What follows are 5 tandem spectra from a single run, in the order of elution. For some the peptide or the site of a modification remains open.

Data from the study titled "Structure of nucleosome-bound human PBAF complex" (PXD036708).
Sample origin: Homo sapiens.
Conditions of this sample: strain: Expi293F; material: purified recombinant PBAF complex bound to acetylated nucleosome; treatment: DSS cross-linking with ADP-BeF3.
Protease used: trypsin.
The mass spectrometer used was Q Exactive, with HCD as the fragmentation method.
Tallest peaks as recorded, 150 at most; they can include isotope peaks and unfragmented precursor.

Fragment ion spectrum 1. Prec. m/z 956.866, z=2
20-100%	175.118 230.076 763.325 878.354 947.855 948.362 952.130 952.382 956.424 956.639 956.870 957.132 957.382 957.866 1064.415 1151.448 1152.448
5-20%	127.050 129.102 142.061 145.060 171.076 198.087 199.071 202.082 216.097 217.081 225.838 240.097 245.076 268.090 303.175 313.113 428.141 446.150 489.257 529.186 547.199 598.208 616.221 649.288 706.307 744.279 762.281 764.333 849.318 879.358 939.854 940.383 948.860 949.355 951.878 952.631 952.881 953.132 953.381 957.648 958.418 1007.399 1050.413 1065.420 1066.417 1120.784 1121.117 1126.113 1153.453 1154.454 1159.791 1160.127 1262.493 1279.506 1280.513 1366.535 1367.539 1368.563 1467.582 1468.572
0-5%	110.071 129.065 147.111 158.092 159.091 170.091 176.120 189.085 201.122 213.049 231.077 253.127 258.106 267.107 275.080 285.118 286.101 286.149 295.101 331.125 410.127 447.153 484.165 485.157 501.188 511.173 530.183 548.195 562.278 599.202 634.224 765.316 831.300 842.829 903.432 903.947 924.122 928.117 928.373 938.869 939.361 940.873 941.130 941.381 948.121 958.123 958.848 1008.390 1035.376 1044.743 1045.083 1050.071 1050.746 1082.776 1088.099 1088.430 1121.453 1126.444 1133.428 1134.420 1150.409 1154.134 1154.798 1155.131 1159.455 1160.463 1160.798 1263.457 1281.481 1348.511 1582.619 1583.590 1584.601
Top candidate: [Carbamidomethyl]-DGTDTSQSGEDGGC[Carbamidomethyl]WQR 0.55; else D[Carbamidomethyl]GTDTSQSGEDGGC[Carbamidomethyl]WQR 0.15
Precursor neutral mass: 1911.717 Da
Peaks accounted for (first sequence): y1+ at 175.12, y2+ at 303.18, y3+ at 489.26, y4+ at 649.29, y5+ at 706.31, y6+ at 763.33, y7+ at 878.35, y8+ at 1007.40, y9+ at 1064.42, y10+ at 1151.45, y11+ at 1279.51, y12+ at 1366.54, y13+ at 1467.58, y14+ at 1582.62, b2+ at 230.08, b3+ at 331.13, b4+ at 446.15, b5+ at 547.20, b6+ at 634.22, b7+ at 762.28, b8+ at 849.32, b10+ at 1035.38, b11+ at 1150.41, y1-NH3+ at 158.09, y2-NH3+ at 286.15, y10-H2O+ at 1133.43, y11-NH3+ at 1262.49, y12-H2O+ at 1348.51, b3-H2O+ at 313.11, b4-H2O+ at 428.14, b5-H2O+ at 529.19, b6-H2O+ at 616.22, b7-H2O+ at 744.28, b8-H2O+ at 831.30, a1+ at 145.06, a2+ at 202.08, precursor-H2O++ at 947.86, precursor++ at 956.87, TS-H2O internal at 171.08, TS internal at 189.09, SQ-H2O internal at 198.09, TD-H2O internal at 199.07, SQ internal at 216.10, TD internal at 217.08, ED internal at 245.08, GGC[Carbamidomethyl] internal at 275.08, imm. W at 159.09, y1+ 13C at 176.12, b2+ 13C at 231.08, b4+ 13C at 447.15, y6+ 13C at 764.33, y7+ 13C at 879.36, precursor-H2O++ 13C at 948.36, precursor-H2O++ 13C2 at 948.86, precursor-H2O++ 13C3 at 949.36, y9+ 13C at 1065.42, y9+ 13C2 at 1066.42, y10+ 13C at 1152.45, y10+ 13C2 at 1153.45, y10+ 13C3 at 1154.45, y11+ 13C at 1280.51, y12+ 13C at 1367.54

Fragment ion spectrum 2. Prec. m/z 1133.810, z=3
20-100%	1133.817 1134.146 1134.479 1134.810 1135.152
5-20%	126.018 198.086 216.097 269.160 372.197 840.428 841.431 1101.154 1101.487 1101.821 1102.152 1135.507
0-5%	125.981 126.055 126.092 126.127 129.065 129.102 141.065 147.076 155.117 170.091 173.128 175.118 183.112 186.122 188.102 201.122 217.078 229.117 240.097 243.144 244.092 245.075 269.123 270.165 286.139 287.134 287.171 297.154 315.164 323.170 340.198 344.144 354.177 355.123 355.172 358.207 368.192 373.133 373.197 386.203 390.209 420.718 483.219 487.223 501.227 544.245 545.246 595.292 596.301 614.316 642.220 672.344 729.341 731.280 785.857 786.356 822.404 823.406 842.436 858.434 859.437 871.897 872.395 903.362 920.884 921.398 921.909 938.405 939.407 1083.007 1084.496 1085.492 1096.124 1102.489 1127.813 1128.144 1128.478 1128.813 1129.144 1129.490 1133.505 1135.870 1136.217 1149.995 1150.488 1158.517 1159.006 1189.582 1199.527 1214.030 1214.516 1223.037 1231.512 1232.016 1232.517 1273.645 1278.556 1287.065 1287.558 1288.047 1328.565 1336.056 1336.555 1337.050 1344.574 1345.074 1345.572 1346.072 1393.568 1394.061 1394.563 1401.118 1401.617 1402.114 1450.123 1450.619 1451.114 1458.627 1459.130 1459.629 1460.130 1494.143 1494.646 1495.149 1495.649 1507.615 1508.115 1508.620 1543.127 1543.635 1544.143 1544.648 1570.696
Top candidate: GGTVADLDEQDEETVTAGGKEDEDPAKGDQS[Phospho]R 0.98
Intensity explained: 80%
Protein: SWI/SNF complex subunit SMARCC1 (SMARCC1, Q92922)
Taxon: Homo sapiens
Precursor neutral mass: 3398.408 Da
Residues whose order the peaks leave open: G1-T3, E9-D11, E12-V15, T16-D24, P25-K27, G28-S31
Peaks accounted for: y1+ at 175.12, y5+ at 642.22, y8+ at 938.41, y17++ at 920.88, y21++ at 1150.00, y24++ at 1336.06, y25++ at 1393.57, y26++ at 1450.12, y27++ at 1507.62, y28++ at 1543.13, b3+ at 216.10, b4+ at 315.16, b5+ at 386.20, b6+ at 501.23, b7+ at 614.32, b8+ at 729.34, b11+ at 1101.49, b24++ at 1231.51, y3-H3PO4+ at 372.20, y4-H3PO4+ at 487.22, y5-H3PO4+ at 544.25, y6-H3PO4+ at 672.34, y8-H3PO4+ at 840.43, y8-NH3+ at 921.40, y8-H3PO4++ at 420.72, y10-H3PO4+ at 1084.50, y11-H3PO4+ at 1199.53, y12-H3PO4+ at 1328.57, y15-H3PO4+ at 1570.70, y15-H3PO4++ at 785.86, y17-H3PO4++ at 871.90, y22-H3PO4++ at 1158.52, y24-H3PO4++ at 1287.07, y25-H3PO4++ at 1344.57, y26-H3PO4++ at 1401.12, y27-H3PO4++ at 1458.63, y28-H3PO4++ at 1494.14, b3-H2O+ at 198.09, b4-H2O+ at 297.15, b5-H2O+ at 368.19, b6-H2O+ at 483.22, a3+ at 188.10, a4+ at 287.17, a5+ at 358.21, precursor-H3PO4+++ at 1101.15, precursor-H2O+++ at 1127.81, precursor+++ at 1133.82, AG internal at 129.07, TV-CO internal at 173.13, TV-H2O internal at 183.11, GK internal at 186.12, TV internal at 201.12, DL internal at 229.12, GGK internal at 243.14, QD internal at 244.09, DE internal at 245.08, VAD internal at 286.14, TAGG internal at 287.13, DLD internal at 344.14, DEQ-H2O internal at 355.12, DEQ internal at 373.13, y3-H3PO4+ 13C at 373.20, y5-H3PO4+ 13C at 545.25, y15-H3PO4++ 13C at 786.36, y8-H3PO4+ 13C at 841.43, y8-H3PO4+ 13C2 at 842.44, y17-H3PO4++ 13C at 872.40, y8+ 13C at 939.41, y10-H3PO4+ 13C at 1085.49, b11+ 13C at 1102.49, precursor-H2O+++ 13C at 1128.14, precursor-H2O+++ 13C2 at 1128.48, precursor-H2O+++ 13C3 at 1128.81, precursor+++ 13C at 1134.15, precursor+++ 13C2 at 1134.48, precursor+++ 13C3 at 1134.81, y21++ 13C at 1150.49, b24++ 13C at 1232.02, b24++ 13C2 at 1232.52, y24-H3PO4++ 13C at 1287.56, y24++ 13C at 1336.56, y24++ 13C2 at 1337.05, y25-H3PO4++ 13C at 1345.07, y25-H3PO4++ 13C2 at 1345.57, y25-H3PO4++ 13C3 at 1346.07, y25++ 13C at 1394.06, y25++ 13C2 at 1394.56, y26-H3PO4++ 13C at 1401.62, y26-H3PO4++ 13C2 at 1402.11, y26++ 13C at 1450.62, y26++ 13C2 at 1451.11, y27-H3PO4++ 13C at 1459.13, y27-H3PO4++ 13C2 at 1459.63, y27-H3PO4++ 13C3 at 1460.13, y28-H3PO4++ 13C at 1494.65, y28-H3PO4++ 13C2 at 1495.15, y28-H3PO4++ 13C3 at 1495.65, y27++ 13C at 1508.12, y27++ 13C2 at 1508.62, y28++ 13C at 1543.64, y28++ 13C2 at 1544.14, y28++ 13C3 at 1544.65

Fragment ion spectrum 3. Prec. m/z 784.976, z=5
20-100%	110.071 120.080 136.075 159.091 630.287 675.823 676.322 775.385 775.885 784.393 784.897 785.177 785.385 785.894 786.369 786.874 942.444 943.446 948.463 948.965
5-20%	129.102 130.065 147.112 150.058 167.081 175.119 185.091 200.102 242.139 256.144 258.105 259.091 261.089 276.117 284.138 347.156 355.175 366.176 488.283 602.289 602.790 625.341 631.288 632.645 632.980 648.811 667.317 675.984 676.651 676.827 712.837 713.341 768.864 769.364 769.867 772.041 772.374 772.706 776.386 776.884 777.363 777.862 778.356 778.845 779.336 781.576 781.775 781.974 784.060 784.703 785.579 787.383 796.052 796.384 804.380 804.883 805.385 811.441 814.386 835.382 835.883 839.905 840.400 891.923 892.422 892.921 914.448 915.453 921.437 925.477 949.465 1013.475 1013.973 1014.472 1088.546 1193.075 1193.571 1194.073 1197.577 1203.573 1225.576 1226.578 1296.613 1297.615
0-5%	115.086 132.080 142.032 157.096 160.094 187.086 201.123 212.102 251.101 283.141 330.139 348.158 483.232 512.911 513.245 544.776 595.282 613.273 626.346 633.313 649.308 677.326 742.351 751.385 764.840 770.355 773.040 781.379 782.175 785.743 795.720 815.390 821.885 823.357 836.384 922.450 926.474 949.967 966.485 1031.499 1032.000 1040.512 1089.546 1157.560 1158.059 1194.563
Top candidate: DLHEDNVTEQTHHIIIPSYAAWFDYNSVHAIER 0.99
Intensity explained: 45%
Protein: SWI/SNF complex subunit SMARCC2 (SMARCC2, Q8TAQ2)
Taxon: Homo sapiens
Precursor neutral mass: 3919.844 Da
Residues whose order the peaks leave open: D1-H3, E4-V7, T8-H13, P17-S18, A30-E32
Peaks accounted for: y1+ at 175.12, y4+ at 488.28, y5+ at 625.34, y6+++ at 242.14, y7+ at 811.44, y8+ at 925.48, y9+ at 1088.55, y9++ at 544.78, y10+ at 1203.57, y10++ at 602.29, y11++ at 675.82, y12++ at 768.86, y12+++ at 512.91, y13++ at 804.38, y14++ at 839.91, y15++ at 921.44, y17++ at 1013.48, y17+++ at 675.98, b3+ at 366.18, b7+ at 823.36, b13++ at 778.85, b14++ at 835.38, b15++ at 891.92, b16++ at 948.46, b16+++ at 632.65, b18++ at 1040.51, b20++ at 1157.56, b20+++ at 772.04, b21++ at 1193.08, b21+++ at 795.72, y11-NH3++ at 667.32, b18-H2O++ at 1031.50, a2+ at 201.12, precursor-H2O^5 at 781.38, precursor-NH3^5 at 781.58, PS-CO internal at 157.10, PS-H2O internal at 167.08, PS internal at 185.09, SY internal at 251.10, imm. H at 110.07, imm. F at 120.08, imm. Y at 136.08, imm. W at 159.09, imm. W 13C at 160.09, y12+++ 13C at 513.25, y10++ 13C at 602.79, y5+ 13C at 626.35, b16+++ 13C at 632.98, b16+++ 13C2 at 633.31, y11++ 13C at 676.32, y11++ 13C2 at 676.83, y11++ 13C3 at 677.33, y12++ 13C at 769.36, y12++ 13C2 at 769.87, b20+++ 13C at 772.37, b20+++ 13C2 at 772.71, b20+++ 13C3 at 773.04, precursor-NH3^5 13C at 781.78, precursor-NH3^5 13C2 at 781.97, precursor-NH3^5 13C3 at 782.18, b21+++ 13C at 796.05, b21+++ 13C2 at 796.38, y13++ 13C at 804.88, y13++ 13C2 at 805.39, b14++ 13C at 835.88, b14++ 13C2 at 836.38, y14++ 13C at 840.40, b15++ 13C at 892.42, b15++ 13C2 at 892.92, y8+ 13C at 926.47, b16++ 13C at 948.97, b16++ 13C2 at 949.47, b16++ 13C3 at 949.97, y17++ 13C at 1013.97, y17++ 13C2 at 1014.47, b18-H2O++ 13C at 1032.00, y9+ 13C at 1089.55, b20++ 13C at 1158.06, b21++ 13C at 1193.57, b21++ 13C2 at 1194.07

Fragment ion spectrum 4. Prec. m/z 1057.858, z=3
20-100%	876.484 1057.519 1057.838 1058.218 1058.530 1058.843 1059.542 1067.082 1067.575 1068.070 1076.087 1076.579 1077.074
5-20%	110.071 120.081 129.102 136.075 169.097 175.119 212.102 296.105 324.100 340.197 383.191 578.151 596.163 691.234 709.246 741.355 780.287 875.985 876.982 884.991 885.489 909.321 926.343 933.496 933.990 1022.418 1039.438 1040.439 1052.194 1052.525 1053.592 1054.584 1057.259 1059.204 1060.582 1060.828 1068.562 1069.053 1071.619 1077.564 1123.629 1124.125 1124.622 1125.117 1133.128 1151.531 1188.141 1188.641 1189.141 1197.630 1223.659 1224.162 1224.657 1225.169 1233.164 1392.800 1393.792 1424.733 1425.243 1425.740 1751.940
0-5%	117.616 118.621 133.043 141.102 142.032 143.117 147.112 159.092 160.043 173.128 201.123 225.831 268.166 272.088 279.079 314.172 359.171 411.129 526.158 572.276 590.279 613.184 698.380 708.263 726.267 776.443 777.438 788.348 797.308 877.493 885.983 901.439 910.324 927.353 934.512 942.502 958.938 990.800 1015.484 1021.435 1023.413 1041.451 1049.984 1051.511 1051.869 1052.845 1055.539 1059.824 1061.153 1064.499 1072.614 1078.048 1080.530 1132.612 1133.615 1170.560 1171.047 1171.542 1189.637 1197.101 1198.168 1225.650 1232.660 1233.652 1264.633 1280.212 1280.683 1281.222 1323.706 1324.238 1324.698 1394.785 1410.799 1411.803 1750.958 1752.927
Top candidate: unidentified
Precursor neutral mass: 3170.552 Da

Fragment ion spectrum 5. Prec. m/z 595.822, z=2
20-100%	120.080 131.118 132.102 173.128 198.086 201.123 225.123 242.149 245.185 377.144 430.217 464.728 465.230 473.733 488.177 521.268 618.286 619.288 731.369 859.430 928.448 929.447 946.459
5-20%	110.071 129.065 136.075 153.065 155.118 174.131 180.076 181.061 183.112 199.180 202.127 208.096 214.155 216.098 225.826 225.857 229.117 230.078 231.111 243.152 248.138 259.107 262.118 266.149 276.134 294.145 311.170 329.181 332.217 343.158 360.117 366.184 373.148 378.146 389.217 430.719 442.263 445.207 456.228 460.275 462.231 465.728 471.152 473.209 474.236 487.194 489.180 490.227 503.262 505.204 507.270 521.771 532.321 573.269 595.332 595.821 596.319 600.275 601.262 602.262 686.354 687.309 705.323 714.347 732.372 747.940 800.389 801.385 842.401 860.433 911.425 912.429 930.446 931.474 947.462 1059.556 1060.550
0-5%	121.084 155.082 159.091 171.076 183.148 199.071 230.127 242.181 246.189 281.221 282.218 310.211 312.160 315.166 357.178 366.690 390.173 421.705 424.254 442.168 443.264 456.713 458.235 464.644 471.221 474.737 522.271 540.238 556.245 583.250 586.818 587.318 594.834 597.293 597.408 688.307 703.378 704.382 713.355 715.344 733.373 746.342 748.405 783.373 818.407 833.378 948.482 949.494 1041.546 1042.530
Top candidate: IQFNDLQSLL 0.99
Intensity explained: 60%
Protein: Importin subunit beta-1 (KPNB1, Q14974)
Taxon: Homo sapiens
Precursor neutral mass: 1189.629 Da
Residues whose order the peaks leave open: I1-Q2
Peaks accounted for: y1+ at 132.10, y2+ at 245.19, y3+ at 332.22, y4+ at 460.28, b2+ at 242.15, b3+ at 389.22, b4+ at 503.26, b5+ at 618.29, b6+ at 731.37, b7+ at 859.43, b8+ at 946.46, y4-H2O+ at 442.26, b2-NH3+ at 225.12, b5-H2O+ at 600.28, b5-NH3+ at 601.26, b6-H2O+ at 713.36, b6-NH3+ at 714.35, b7-NH3+ at 842.40, b8-H2O+ at 928.45, a2+ at 214.16, a6+ at 703.38, precursor-H2O++ at 586.82, precursor++ at 595.82, SL-CO internal at 173.13, SL-H2O internal at 183.11, QS-H2O internal at 198.09, SL internal at 201.12, QS internal at 216.10, DL internal at 229.12, ND internal at 230.08, QF-CO internal at 248.14, FN internal at 262.12, QF internal at 276.13, LQS-H2O internal at 311.17, LQS internal at 329.18, NDL internal at 343.16, DLQ internal at 357.18, FND internal at 377.14, QFN internal at 390.17, NDLQ internal at 471.22, FNDL internal at 490.23, QFND internal at 505.20, imm. F at 120.08, imm. F 13C at 121.08, SL-CO internal 13C at 174.13, SL internal 13C at 202.13, b2+ 13C at 243.15, y2+ 13C at 246.19, FND internal 13C at 378.15, y4-H2O+ 13C at 443.26, precursor-H2O++ 13C at 587.32, b5-NH3+ 13C at 602.26, b5+ 13C at 619.29, a6+ 13C at 704.38, b6-NH3+ 13C at 715.34, b6+ 13C at 732.37, b6+ 13C2 at 733.37, b7+ 13C at 860.43, b8-H2O+ 13C at 929.45, b8-H2O+ 13C2 at 930.45, b8+ 13C at 947.46